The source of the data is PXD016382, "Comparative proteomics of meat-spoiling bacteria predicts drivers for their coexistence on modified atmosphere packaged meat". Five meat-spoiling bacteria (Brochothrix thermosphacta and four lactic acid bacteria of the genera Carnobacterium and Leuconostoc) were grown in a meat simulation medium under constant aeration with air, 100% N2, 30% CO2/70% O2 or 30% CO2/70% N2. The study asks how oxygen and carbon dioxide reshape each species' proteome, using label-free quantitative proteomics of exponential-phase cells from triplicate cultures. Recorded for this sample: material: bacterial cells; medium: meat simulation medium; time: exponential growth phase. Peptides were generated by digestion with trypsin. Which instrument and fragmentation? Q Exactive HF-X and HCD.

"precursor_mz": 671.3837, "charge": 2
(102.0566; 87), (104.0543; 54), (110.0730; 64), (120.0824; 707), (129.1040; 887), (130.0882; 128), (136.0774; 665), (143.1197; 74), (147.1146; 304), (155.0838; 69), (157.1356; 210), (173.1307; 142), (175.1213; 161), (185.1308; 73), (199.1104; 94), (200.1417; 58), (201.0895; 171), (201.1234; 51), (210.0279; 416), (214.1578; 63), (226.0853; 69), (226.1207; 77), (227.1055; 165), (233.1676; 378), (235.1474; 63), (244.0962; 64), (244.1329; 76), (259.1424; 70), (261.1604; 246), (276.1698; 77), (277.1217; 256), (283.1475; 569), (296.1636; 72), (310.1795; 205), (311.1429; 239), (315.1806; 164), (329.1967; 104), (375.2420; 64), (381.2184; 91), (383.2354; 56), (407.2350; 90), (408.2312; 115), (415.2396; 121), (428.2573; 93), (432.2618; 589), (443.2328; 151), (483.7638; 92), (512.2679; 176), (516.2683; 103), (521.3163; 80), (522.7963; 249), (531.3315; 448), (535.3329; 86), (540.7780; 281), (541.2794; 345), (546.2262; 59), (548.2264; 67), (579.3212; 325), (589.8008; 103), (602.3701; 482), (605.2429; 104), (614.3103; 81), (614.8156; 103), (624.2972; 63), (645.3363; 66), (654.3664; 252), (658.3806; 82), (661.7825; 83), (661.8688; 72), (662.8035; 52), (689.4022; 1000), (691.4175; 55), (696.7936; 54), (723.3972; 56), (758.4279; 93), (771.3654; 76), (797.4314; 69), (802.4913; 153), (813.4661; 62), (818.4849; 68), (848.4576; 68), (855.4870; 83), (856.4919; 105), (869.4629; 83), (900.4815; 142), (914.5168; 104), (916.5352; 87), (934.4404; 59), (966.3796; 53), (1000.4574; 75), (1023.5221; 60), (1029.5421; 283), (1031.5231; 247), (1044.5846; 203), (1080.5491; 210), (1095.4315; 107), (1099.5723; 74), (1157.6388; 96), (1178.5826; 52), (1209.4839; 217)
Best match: ALKDTTFALAYK [0.99]
Modified residues: none; Elemental formula: C63H100N14O18; Theoretical neutral mass: 1340.7340 Da; Bonds covered: 8 of 11; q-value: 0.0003; Protein match: Thymidylate synthase (thyA, A0ABS7V3A9); Species: Leuconostoc gelidum; Precursor neutral mass: 1340.753 Da
Peak assignments: immonium F = 120.0824 | y1-H2O = 129.1040 | y1-NH3 = 130.0882 | immonium Y = 136.0774 | y1 = 147.1146 | a2 = 157.1356 | b2 = 185.1308 | y2 = 310.1795 | y3 = 381.2184 | y7^2 = 407.2350 | b4 = 428.2573 | y10^2 = 579.3212 | y7 = 813.4661 | b8 = 848.4576 | y8 = 914.5168 | y9 = 1029.5421 | y10 = 1157.6388
Probably co-isolated: LFGPEFDKPYK (2+), giving b4 = 415.2396 | y4 = 535.3329 | y6 = 797.4314 | y8 = 1023.5221 | y9 = 1080.5491